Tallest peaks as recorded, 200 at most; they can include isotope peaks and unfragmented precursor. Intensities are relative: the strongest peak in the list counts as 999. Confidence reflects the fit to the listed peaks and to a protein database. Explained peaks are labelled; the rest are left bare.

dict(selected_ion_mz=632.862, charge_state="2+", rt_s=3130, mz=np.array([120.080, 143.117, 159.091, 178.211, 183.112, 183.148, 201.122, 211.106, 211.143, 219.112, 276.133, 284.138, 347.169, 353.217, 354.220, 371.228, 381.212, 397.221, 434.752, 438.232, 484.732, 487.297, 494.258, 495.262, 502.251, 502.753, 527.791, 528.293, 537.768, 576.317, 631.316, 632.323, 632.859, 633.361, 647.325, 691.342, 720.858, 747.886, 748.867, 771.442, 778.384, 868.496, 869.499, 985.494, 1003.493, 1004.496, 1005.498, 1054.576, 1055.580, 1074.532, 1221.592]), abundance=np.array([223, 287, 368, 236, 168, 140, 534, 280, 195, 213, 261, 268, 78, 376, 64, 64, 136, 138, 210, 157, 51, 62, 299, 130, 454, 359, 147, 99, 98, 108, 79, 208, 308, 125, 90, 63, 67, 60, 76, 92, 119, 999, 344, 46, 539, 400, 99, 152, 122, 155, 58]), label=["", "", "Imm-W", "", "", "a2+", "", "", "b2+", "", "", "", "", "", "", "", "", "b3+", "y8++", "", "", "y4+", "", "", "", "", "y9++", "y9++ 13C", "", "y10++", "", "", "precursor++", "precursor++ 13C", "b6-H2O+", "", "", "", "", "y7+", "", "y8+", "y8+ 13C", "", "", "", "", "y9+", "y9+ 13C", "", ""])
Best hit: LPWPGNIAQLR - secure, 99%
Modified residues: none
Theoretical neutral mass: 1263.7088 Da
Bonds covered: 5 of 10
Protein: Propane 2-monooxygenase operon transcriptional activator MimR (mimR, A0QTU7)
Species: Mycolicibacterium smegmatis
Neutral mass: 1263.709 Da
Residues whose order the peaks leave open: G5-I7, A8-R11
Probably co-isolated: EVGIGFAFAPQFHPSYK/3 at m/z 632.32, with y4+ 494.258, y5+ 631.316, y6+ 778.384, y8+ 1003.493, y9+ 1074.532, y10+ 1221.592

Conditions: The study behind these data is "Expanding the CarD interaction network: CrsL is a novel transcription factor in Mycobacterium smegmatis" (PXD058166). Organism(s): Mycolicibacterium smegmatis. Anti-FLAG M2 resin immunoprecipitation from lysates, elution with 3x FLAG peptide, tryptic digestion; nanoLC on Acclaim PepMap100 50 cm column coupled to Orbitrap Fusion Lumos, label-free. Conditions of this sample: material: cells; genotype: ApeB-FLAG; treatment: anhydrotetracycline induction; dose: 10 ng/mL anhydrotetracycline; time: stationary phase (24 h); medium: Middlebrook 7H9 with 0.2% glycerol and 0.05% Tween 80; extract: anti-FLAG immunoprecipitation eluate. The protein sample was treated with trypsin for digestion. Instrument: Orbitrap Fusion Lumos (fragmentation by HCD).